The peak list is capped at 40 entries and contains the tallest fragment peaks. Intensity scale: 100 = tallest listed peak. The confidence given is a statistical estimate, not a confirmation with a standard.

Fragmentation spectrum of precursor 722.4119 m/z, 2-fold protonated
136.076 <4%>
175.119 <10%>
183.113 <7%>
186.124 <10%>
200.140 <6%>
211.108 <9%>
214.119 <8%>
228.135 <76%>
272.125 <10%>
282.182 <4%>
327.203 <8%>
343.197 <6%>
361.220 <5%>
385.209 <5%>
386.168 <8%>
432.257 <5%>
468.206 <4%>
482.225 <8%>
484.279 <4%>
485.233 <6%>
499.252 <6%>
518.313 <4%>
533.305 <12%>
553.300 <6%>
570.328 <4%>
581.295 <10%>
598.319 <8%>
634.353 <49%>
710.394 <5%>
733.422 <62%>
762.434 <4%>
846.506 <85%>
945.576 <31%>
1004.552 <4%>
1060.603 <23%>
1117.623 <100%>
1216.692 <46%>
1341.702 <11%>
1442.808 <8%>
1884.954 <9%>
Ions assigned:
mz,ion
175.12,y_1
361.22,y_3
432.26,y_4
533.31,y_5
634.35,y_6
733.42,y_7
846.51,y_8
945.58,y_9
1060.60,y_10
1117.62,y_11
1216.69,y_12
228.14,b_2
327.20,b_3
499.25,b_5
598.32,b_6
211.11,b_2-NH3
482.23,b_5-NH3
581.30,b_6-NH3
200.14,a_2
570.33,a_6
186.12,NV-CO internal
214.12,NV internal
272.13,VGD internal
385.21,GDVL internal
386.17,NVGD internal
Sequence: INVGDVLVTTASVR (prob. 99%)
Chemical formula: C62H110N18O21; Precursor error: -0.0 ppm; Bond coverage: 11 of 13; Precursor neutral mass: 1442.809 Da; Cleavage: one end was not made by the enzyme; Order not fixed by the main ion series: I1-N2, S12-V13

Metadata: This sample is of Enterobacter cloacae origin. The protein sample was treated with trypsin for digestion. The instrument used was Q Exactive Plus. Fragment peaks have been charge-reduced to 1+ wherever their charge could be determined.